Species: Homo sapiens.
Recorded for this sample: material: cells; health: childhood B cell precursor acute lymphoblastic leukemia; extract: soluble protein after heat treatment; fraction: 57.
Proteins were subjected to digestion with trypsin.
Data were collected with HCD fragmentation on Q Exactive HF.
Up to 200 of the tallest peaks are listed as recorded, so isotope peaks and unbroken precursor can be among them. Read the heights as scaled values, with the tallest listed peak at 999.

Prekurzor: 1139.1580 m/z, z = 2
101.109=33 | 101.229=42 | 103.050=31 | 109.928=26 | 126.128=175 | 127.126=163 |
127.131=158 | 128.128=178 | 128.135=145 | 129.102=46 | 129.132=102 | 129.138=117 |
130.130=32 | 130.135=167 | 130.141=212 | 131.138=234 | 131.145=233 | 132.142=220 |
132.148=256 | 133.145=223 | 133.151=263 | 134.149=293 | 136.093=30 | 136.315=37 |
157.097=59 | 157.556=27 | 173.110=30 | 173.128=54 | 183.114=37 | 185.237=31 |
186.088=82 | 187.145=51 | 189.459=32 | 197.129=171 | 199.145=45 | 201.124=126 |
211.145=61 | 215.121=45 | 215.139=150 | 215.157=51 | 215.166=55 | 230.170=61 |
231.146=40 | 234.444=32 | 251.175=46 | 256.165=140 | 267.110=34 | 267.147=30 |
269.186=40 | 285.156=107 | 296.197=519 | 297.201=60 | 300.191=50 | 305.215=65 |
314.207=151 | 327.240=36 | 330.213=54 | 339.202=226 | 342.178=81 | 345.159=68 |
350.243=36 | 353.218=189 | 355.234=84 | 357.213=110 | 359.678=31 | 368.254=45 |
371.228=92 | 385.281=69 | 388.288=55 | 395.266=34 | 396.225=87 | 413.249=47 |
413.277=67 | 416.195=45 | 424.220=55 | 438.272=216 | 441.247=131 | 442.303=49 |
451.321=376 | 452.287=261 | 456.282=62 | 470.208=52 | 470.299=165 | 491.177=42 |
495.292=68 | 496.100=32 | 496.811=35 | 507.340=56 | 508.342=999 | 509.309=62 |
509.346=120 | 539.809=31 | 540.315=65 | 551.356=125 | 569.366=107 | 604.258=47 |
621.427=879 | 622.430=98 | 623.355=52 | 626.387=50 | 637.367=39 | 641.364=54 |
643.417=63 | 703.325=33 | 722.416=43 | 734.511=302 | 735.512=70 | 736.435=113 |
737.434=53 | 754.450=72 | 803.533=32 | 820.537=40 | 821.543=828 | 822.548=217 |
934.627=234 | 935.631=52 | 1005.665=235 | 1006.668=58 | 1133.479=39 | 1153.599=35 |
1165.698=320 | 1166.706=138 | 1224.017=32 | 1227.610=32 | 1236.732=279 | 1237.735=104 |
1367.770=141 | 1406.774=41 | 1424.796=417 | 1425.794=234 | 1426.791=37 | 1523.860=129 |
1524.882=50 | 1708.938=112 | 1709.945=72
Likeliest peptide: ITVVGVGQVGMAC[Carbamidomethyl]AISILGK[TMTpro]
Conf.: confident, 99%
PTMs: carbamidomethylation on C13 and a TMTpro tag on K20
Elemental formula: C94[13C]7H178N24[15N]2O28S2
Calculated monoisotopic mass: 2276.2921 Da
Precursor mass error: +4.1 ppm
Matched intensity: 81%
Cleavages seen: 18 of 19
Organism: Homo sapiens
Annotated peaks: 126.13 [reporter]; 127.13 [reporter]; 127.13 [reporter]; 128.13 [reporter]; 128.14 [reporter]; 129.10 [internal VG-CO]; 129.13 [reporter]; 129.14 [reporter]; 130.13 [reporter]; 130.14 [reporter]; 130.14 [reporter]; 131.14 [reporter]; 131.15 [reporter]; 132.14 [reporter]; 132.15 [reporter]; 133.15 [reporter]; 133.15 [reporter]; 134.15 [reporter]; 157.10 [internal VG]; 173.13 [internal TV-CO]; 183.11 [internal TV-H2O]; 186.09 [internal GQ]; 187.15 [a2]; 197.13 [b2-H2O]; 199.15 [internal VV]; 201.12 [internal TV]; 215.14 [b2]; 256.17 [internal VVG]; 285.16 [internal VGQ]; 296.20 [b3-H2O]; 297.20 [b3-H2O 13C]; 300.19 [internal TVV]; 305.22 [cleaved tag]; 314.21 [b3]; 342.18 [internal GVGQ]; 345.16 [internal C[Carbamidomethyl]AI]; 355.23 [internal VVGV]; 357.21 [internal TVVG]; 371.23 [internal SILG]; 385.28 [a4]; 395.27 [b4-H2O]; 413.28 [b4]; 416.20 [internal QVGM]; 442.30 [a5]; 451.32 [y1]; 452.29 [b5-H2O]; 470.30 [b5]; 508.34 [y2]; 509.35 [y2 13C]; 551.36 [b6-H2O]; 569.37 [b6]; 621.43 [y3]; 622.43 [y3 13C]; 626.39 [b7]; 734.51 [y4]; 735.51 [y4 13C]; 736.44 [b8-H2O]; 737.43 [b8-H2O 13C]; 754.45 [b8]; 803.53 [y5-H2O]; 821.54 [y5]; 822.55 [y5 13C]; 934.63 [y6]; 935.63 [y6 13C]; 1005.67 [y7]; 1006.67 [y7 13C]; 1165.70 [y8]; 1166.71 [y8 13C]; 1236.73 [y9]; 1237.74 [y9 13C]; 1367.77 [y10]; 1406.77 [y11-H2O]; 1424.80 [y11]; 1425.79 [y11 13C]; 1426.79 [y11 13C2]; 1523.86 [y12]; 1708.94 [y14]; 1709.95 [y14 13C]